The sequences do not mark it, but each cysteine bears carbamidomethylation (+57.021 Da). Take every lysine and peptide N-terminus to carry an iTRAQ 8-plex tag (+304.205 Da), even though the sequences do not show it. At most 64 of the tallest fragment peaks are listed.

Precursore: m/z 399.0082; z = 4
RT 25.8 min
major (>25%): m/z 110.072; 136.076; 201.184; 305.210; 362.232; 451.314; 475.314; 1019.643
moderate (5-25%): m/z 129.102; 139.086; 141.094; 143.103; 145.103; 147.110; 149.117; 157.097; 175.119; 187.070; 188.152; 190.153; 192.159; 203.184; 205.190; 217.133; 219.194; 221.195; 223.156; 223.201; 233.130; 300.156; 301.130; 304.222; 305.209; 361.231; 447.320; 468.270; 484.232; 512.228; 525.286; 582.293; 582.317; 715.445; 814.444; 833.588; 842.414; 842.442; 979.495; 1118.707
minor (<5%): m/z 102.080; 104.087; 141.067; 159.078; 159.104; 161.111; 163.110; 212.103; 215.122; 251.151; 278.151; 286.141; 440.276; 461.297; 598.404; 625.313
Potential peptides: {"GLVGEIIKR": "90%"}
Molecular formula: C58[13C]14H129N19[15N]2O18
Share of listed intensity explained: 33%
Source protein: Nucleoside diphosphate kinase (NME2, A0ABI7Y4P9)
Precursor neutral mass: 1592.004 Da
Order taken from the database: G4-E5, I6-K8
Annotation: {"y1": 175.119, "whole tag": 305.210, "b1": 362.232, "a2": 447.320, "b2": 475.314, "y4": 833.588, "y6": 1019.643, "y7": 1118.707}

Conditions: The sample was taken from Felis catus. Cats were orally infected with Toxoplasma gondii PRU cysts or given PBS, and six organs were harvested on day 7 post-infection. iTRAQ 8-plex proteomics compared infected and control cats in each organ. The sample: time: 7 days post-infection. Peptides were produced with trypsin as the protease. Measurements were performed with TripleTOF 5600 as the instrument.